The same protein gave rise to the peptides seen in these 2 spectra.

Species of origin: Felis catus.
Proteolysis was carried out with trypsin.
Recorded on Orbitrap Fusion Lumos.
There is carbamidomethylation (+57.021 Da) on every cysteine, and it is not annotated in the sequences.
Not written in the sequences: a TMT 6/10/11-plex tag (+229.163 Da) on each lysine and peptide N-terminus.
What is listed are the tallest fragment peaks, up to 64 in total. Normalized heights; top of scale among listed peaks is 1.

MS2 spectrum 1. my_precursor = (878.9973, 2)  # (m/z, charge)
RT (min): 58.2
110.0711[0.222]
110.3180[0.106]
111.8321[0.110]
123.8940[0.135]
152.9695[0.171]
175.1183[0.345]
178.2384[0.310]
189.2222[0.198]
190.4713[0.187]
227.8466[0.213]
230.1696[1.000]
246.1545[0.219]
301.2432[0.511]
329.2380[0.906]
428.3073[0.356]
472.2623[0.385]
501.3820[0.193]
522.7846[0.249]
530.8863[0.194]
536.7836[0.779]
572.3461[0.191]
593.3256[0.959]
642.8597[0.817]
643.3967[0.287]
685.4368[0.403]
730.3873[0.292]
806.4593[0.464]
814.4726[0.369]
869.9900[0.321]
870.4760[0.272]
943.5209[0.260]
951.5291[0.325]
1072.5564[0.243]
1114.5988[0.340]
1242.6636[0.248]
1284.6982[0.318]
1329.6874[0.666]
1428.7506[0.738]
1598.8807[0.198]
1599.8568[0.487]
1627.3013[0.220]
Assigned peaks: 175.1183 y1 +R, 246.1545 y2 +A, 572.3461 y5 +VVQ, 685.4368 y6 +L, 814.4726 y7 +E, 951.5291 y8 +H, 1114.5988 y9 +Y, 1242.6636 y10 +Q, 1329.6874 y11 +S, 1428.7506 y12 +V, 329.2380 b1 +V, 428.3073 b2 +V, 643.3967 b4 +SQ, 806.4593 b5 +Y, 943.5209 b6 +H, 472.2623 b6 2+, 1072.5564 b7 +E, 536.7836 b7 2+, 593.3256 b8 2+ +L, 1284.6982 b9 +V, 642.8597 b9 2+, 301.2432 a1, 869.9900 precursor-H2O 2+, 870.4760 precursor-NH3 2+, 110.0711 imm. H, 230.1696 whole tag
Match: VVSQYHELVVQAR
Certainty: 99%

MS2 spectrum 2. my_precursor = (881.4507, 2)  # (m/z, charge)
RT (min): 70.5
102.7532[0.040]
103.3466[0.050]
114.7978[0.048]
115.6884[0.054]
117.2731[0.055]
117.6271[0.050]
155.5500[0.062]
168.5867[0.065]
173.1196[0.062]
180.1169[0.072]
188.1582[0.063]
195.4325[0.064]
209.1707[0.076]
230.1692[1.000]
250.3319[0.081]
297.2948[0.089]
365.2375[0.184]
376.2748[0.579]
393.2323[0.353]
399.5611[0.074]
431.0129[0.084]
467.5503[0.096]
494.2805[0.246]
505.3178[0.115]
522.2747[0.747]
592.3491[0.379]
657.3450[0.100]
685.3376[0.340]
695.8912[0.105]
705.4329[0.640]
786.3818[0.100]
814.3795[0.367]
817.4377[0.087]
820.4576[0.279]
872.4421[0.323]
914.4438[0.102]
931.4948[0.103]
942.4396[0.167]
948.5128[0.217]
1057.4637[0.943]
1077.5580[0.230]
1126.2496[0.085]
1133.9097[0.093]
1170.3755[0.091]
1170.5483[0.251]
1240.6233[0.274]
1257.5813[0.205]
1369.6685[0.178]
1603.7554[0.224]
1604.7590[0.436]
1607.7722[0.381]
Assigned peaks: 376.2748 y1 +K, 505.3178 y2 +E, 592.3491 y3 +S, 705.4329 y4 +L, 820.4576 y5 +D, 948.5128 y6 +Q, 1077.5580 y7 +E, 1240.6233 y8 +Y, 1369.6685 y9 +E, 393.2323 b1 +Y, 522.2747 b2 +E, 685.3376 b3 +Y, 814.3795 b4 +E, 942.4396 b5 +Q, 1057.4637 b6 +D, 1170.5483 b7 +L, 1257.5813 b8 +S, 931.4948 y6-NH3, 365.2375 a1, 494.2805 a2, 657.3450 a3, 786.3818 a4, 914.4438 a5, 872.4421 precursor-H2O 2+, 230.1692 whole tag
Match: YEYEQDLSEK
Certainty: 99%

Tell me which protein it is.
MICOS complex subunit MIC60 (IMMT, A0ABI7VZU1).

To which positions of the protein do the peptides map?
VVSQYHELVVQAR (353-365), YEYEQDLSEK (506-515).

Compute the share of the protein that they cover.
Covered residues: 23/757 (3%).